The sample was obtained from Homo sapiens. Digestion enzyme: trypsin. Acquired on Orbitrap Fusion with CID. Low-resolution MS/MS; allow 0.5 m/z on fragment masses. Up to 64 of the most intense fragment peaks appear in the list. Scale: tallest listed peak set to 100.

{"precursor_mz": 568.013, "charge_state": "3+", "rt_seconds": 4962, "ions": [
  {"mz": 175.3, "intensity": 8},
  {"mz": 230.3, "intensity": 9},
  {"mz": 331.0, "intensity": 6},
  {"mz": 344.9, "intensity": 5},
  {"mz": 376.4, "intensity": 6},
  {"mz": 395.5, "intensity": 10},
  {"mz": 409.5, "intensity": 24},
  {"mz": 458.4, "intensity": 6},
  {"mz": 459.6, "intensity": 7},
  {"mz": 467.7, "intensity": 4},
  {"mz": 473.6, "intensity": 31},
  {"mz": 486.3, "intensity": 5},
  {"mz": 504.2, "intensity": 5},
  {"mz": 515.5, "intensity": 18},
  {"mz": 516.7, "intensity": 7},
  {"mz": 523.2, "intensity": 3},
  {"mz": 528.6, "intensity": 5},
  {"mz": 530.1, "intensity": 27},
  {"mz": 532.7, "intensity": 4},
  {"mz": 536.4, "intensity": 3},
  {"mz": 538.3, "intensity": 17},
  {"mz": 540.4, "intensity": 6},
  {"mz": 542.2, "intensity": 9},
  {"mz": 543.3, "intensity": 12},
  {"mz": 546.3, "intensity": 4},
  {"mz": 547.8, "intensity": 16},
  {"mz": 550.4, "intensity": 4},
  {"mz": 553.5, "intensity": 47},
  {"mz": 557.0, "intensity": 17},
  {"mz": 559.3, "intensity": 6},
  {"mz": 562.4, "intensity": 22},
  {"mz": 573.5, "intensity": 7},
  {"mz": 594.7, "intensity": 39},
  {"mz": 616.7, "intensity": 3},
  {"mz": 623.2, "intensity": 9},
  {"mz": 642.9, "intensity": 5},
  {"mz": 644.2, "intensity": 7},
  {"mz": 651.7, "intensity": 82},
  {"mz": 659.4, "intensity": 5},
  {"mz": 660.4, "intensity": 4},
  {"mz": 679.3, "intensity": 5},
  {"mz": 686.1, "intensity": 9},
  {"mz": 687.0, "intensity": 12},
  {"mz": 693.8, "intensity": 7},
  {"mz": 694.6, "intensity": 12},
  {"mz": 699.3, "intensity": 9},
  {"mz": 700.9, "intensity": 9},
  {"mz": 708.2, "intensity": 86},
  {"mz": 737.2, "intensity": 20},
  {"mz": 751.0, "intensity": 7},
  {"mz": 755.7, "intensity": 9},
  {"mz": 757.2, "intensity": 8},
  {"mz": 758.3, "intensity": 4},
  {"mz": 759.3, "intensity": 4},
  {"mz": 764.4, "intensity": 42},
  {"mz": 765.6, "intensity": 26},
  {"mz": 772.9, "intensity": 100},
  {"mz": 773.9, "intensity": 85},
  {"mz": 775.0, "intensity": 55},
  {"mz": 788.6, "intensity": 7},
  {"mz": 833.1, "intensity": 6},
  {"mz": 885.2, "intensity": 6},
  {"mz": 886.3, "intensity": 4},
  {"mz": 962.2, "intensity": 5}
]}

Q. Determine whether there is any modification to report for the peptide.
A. The answer is yes: a TMT 6/10/11-plex tag on the N-terminus and a TMT 6/10/11-plex tag on K2.

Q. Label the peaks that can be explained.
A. {"175.3": "y1", "344.9": "b2(2+)", "409.5": "b3(2+)", "473.6": "b4(2+)", "515.5": "y4", "516.7": "y4 13C", "530.1": "b5(2+)", "562.4": "parent-H2O(3+)", "594.7": "b6(2+)", "651.7": "b7(2+)", "708.2": "b8(2+)", "755.7": "b9-H2O(2+)", "757.2": "y6", "758.3": "y6 13C", "764.4": "b9(2+)"}

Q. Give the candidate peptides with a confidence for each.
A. [+229.1629]-TK[+229.1629]EQIENLLR
Estimated probability: 0.99

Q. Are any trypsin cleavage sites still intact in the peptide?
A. The missed-cleavage count is 1, with no cut after K2.